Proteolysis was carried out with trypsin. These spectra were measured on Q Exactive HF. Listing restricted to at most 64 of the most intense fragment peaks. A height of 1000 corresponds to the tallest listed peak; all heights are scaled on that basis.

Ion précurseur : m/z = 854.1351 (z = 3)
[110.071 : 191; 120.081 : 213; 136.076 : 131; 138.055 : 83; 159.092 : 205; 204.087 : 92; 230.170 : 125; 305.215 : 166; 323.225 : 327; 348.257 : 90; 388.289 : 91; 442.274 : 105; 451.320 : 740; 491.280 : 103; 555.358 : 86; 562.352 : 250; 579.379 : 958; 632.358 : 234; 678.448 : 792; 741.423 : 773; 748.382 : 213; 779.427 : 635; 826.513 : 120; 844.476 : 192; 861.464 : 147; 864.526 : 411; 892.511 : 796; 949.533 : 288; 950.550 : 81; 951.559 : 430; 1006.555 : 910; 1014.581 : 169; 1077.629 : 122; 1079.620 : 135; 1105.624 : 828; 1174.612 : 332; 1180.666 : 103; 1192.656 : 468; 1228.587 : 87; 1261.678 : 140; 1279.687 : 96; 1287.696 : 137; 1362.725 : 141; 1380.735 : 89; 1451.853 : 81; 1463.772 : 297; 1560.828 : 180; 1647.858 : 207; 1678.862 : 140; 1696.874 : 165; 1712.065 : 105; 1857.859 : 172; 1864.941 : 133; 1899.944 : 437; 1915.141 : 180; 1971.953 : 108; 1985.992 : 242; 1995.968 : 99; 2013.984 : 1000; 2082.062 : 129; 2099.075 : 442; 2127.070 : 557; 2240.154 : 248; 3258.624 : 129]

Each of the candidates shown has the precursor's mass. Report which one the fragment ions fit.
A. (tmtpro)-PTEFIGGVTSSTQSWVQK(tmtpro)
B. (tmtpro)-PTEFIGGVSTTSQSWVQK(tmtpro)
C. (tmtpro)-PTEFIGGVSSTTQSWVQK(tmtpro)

Selected: C, (tmtpro)-PTEFIGGVSSTTQSWVQK(tmtpro). Match counts for b and y ions: 15 for A, 14 for B and 17 for C.

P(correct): 99%
Annotation: 120.08: imm(F), 159.09: imm(W), 305.22: whole tag, 451.32: y1, 562.35: y2-NH3, 579.38: y2, 632.36: b3, 678.45: y3, 779.43: b4, 864.53: y4, 892.51: b5, 949.53: b6, 951.56: y5, 1006.56: b7, 1077.63: a8, 1079.62: y6, 1105.62: b8, 1180.67: y7, 1192.66: b9, 1261.68: b10-H2O, 1279.69: b10, 1362.73: b11-H2O, 1380.74: b11, 1463.77: b12-H2O, 1678.86: b14-H2O, 1696.87: b14, 1864.94: b15-H2O